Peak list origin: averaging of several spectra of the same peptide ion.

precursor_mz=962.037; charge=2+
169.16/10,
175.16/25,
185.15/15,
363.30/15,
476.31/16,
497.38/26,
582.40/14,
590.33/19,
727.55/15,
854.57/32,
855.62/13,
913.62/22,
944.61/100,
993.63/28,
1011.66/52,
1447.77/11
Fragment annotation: 175.16 [y1]; 727.55 [b8]; 993.63 [y9-NH3]; 497.38 [b6-H2O]; 913.62 [y8 or b10]
Potential peptides:
1. ATSAAILVADPAVVRPESR, probability 60%

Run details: Sampled organism(s): Zea mays. Fragmentation mode: HCD. The fragment scans are low resolution (about ±0.5 m/z).